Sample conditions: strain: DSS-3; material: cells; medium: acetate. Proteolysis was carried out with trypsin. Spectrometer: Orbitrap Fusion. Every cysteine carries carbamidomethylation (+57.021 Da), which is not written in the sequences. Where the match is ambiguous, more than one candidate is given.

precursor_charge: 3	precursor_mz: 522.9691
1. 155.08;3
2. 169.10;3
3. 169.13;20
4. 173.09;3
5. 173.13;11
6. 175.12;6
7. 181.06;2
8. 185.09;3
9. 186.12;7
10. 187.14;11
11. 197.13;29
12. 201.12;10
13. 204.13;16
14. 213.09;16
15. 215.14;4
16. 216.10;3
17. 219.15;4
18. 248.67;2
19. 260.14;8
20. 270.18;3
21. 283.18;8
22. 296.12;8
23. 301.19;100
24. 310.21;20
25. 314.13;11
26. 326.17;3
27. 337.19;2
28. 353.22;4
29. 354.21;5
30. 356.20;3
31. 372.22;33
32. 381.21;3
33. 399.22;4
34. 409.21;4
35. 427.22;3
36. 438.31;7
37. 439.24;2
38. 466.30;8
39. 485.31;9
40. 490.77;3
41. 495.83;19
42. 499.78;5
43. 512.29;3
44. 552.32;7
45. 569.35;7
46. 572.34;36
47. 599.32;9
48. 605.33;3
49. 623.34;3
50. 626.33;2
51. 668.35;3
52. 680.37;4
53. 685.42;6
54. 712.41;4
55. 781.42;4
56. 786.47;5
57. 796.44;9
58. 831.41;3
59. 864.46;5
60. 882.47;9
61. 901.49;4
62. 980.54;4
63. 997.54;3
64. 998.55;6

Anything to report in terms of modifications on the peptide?
None.

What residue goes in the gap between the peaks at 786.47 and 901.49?
Taking the difference yields 115.02, in agreement with aspartate (D), residue mass 115.03.

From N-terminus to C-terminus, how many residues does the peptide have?
Its length is 15 residues.

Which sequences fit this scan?
MKPVLPDTLSIAPGK
Probability correct: 99%

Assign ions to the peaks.
ion	m/z
y2	204.13
y3	301.19
y4	372.22
y5	485.31
y6	572.34
y7	685.42
y8	786.47
y9	901.49
y10	998.55
y10²⁺	499.78
b2	260.14
b5	569.35
b7	781.42
b8	882.47
y2-H2O	186.12
y3-H2O	283.18
y4-H2O	354.21
y10-H2O	980.54
y10-H2O²⁺	490.77
b4-NH3	439.24
b5-NH3	552.32
b8-H2O	864.46
internal PG	155.08
internal AP	169.10
internal PV-CO	169.13
internal LS-CO	173.13
internal PD-CO	185.09
internal TL-CO	187.14
internal PV	197.13
internal LS	201.12
internal PD	213.09
internal TL	215.14
internal PDT-H2O	296.12
internal PVL	310.21
internal PDT	314.13
internal LPD	326.17
internal KPVL	438.31
internal PVLPDT	623.34
Likely also present: SQQDIGDILSISHR (3+), giving y1 175.12, b2 216.10, y4 512.29, y5 599.32, y6 712.41, y9 997.54